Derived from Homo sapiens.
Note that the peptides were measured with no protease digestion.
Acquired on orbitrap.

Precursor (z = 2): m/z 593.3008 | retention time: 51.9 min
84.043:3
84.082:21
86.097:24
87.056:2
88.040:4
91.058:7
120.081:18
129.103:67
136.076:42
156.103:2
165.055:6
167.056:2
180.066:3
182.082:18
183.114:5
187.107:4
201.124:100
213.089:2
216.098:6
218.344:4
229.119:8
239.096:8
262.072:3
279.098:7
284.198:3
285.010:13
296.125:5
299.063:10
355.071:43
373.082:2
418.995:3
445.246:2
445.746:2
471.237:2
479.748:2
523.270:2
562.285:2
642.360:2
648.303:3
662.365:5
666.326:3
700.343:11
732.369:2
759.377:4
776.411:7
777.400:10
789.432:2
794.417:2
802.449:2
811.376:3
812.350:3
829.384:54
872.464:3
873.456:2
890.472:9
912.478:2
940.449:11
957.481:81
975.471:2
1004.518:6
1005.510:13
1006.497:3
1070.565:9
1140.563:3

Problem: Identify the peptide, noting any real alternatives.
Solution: DIKERFTNY - 99%

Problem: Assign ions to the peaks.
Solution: 84.043 imm. E-H2O | 84.082 imm. K-NH3 | 86.097 imm. L/I | 87.056 imm. N | 88.040 a1 | 120.081 imm. F | 136.076 imm. Y | 182.082 y1 | 201.124 a2 | 216.098 TN internal | 229.119 b2 | 279.098 y2-NH3 | 296.125 y2 | 445.746 b7^2 | 642.360 b5 | 700.343 y5 | 789.432 b6 | 811.376 y6-H2O | 829.384 y6 | 872.464 b7-H2O | 873.456 b7-NH3 | 890.472 b7 | 940.449 y7-NH3 | 957.481 y7 | 1004.518 b8 | 1070.565 y8

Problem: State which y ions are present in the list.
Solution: y1, y2, y5, y6, y7 and y8.